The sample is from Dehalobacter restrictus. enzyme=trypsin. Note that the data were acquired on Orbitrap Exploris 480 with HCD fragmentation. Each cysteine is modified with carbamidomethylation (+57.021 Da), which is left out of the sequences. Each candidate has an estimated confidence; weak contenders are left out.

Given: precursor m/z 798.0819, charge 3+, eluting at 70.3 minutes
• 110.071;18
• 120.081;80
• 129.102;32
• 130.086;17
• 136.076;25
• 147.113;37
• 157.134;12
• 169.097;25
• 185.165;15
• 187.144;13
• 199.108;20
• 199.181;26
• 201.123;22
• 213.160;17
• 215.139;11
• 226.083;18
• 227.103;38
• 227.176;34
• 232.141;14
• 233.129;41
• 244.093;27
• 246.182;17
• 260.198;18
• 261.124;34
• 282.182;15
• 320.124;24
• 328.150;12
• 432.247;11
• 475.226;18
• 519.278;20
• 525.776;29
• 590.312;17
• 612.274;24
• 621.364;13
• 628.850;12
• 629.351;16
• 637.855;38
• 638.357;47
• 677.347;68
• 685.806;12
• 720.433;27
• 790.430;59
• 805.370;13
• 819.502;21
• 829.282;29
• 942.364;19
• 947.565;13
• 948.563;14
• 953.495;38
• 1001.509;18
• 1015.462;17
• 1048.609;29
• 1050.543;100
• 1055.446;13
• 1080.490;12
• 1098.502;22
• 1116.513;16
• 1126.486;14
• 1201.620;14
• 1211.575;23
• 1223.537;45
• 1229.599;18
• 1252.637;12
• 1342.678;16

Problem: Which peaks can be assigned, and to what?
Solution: y(1) +K 147.113, y(2) +V 246.182, y(4) +GE 432.247, y(5) +S 519.278, y(6) +A 590.312, y(7) +S 677.347, y(8) +L 790.430, y(9) +Y 953.495, y(10) +P 1050.543, y(10)²⁺ 525.776, b(2) +EN 244.093, b(8) 1015.462, b(9) +T 1116.513, b(10) +L 1229.599, b(11) +L 1342.678, y(1)-H2O 129.102, y(1)-NH3 130.086, b(2)-H2O 226.083, b(9)-H2O 1098.502, imm H 110.071, imm Y 136.076

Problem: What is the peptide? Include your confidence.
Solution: ENVCYIHVTLLPYLSASGEVK (prob. 99%)
Probably co-isolated: FGDPETQVVM[Oxidation]TLLK (2+, m/z 797.41): y(2) 260.198, b(3) 320.124, y(5) 621.364, y(6) 720.433, y(7) 819.502, y(8) 947.565, y(9) 1048.609